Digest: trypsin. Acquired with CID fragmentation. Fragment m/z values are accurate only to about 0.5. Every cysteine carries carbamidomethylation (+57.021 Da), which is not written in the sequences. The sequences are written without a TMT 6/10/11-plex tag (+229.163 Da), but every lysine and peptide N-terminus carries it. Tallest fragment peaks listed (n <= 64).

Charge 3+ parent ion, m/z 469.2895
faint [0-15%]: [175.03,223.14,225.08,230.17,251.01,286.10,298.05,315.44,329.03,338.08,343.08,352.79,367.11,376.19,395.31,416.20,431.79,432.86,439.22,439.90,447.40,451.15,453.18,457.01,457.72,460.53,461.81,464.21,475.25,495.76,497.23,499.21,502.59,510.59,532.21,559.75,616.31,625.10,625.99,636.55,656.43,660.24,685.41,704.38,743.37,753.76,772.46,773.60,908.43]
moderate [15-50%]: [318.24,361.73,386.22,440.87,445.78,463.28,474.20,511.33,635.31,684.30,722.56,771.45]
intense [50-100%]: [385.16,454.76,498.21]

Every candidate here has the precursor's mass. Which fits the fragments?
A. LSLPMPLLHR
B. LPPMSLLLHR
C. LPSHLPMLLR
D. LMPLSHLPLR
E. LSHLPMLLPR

Candidate D. A count of matched b and y ions gives 8 for A, 5 for B, 7 for C, 17 for D and 10 for E.

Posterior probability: 99%
Peak assignments:
y1 175.03
y5++ 318.24
b1 343.08
y6++ 361.73
y3 385.16
b6-H2O++ 445.78
b6++ 454.76
precursor-H2O+++ 463.28
b2 474.20
b2 M+1 475.25
y4 498.21
y4 M+1 499.21
b7++ 511.33
b8++ 559.75
b9++ 616.31
y5 635.31
b4 684.30
b4 M+1 685.41
y6-H2O 704.38
b5 771.45
b5 M+1 772.46
b6 908.43